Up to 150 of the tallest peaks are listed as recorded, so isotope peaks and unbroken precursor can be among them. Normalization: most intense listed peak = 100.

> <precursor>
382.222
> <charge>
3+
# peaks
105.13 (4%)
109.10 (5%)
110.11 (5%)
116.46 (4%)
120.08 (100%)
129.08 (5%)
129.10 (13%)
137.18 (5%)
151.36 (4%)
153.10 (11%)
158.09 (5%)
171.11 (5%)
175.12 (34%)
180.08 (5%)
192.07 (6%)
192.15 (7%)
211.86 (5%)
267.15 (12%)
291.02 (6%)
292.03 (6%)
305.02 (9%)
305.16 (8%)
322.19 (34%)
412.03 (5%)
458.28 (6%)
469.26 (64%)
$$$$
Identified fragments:
175.12	y1 +R
322.19	y2 +F
469.26	y3 +F
158.09	y1-NH3
305.16	y2-NH3
458.28	b4-H2O
120.08	F immonium
Top candidate: KLFSSLFFR
Chance of being right: 90%
Modified residues: none; Calculated monoisotopic mass: 1143.6441 Da; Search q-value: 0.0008; Protein: ATP-dependent helicase/deoxyribonuclease subunit B (addB, P23477); Residues: 761-769; Protein's organism: Bacillus subtilis; Order not fixed by the main ion series: K1-L6

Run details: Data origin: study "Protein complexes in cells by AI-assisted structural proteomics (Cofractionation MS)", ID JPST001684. The sample was taken from Bacillus subtilis subsp. subtilis str. 168. Conditions of this sample: strain: 168. Digestion protease: trypsin. The mass spectrometer used for acquisition was Q Exactive.